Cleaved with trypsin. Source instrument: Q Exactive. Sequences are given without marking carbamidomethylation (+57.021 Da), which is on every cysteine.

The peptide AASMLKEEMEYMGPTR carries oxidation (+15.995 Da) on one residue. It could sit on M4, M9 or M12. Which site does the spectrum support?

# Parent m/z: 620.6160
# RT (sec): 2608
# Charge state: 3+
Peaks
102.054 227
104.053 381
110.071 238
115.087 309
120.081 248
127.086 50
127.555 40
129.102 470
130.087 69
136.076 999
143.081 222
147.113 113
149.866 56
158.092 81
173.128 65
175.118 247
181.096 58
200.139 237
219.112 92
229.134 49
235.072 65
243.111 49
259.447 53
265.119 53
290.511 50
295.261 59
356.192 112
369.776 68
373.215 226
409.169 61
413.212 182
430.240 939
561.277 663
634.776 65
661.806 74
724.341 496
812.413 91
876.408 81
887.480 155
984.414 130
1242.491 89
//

Ion evidence (b8 at 876.408, y8 at 984.414 and y10 at 1242.491) fits M4, not M9. A modification at M4 accounts for y5 at 561.277, y6 at 724.341 and y8 at 984.414, whereas one at M12 does not. The site is M4: AASM(ox)LKEEMEYMGPTR.

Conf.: 99%
Marked peaks: 102.054 is imm. E | 104.053 is imm. M | 115.087 is a2 | 136.076 is imm. Y | 143.081 is b2 | 158.092 is y1-NH3 | 175.118 is y1 | 235.072 is int. SM(ox) | 356.192 is y3-NH3 | 373.215 is y3 | 413.212 is y4-NH3 | 430.240 is y4 | 561.277 is y5 | 724.341 is y6 | 812.413 is b8-CH4SO | 876.408 is b8 | 984.414 is y8 | 1242.491 is y10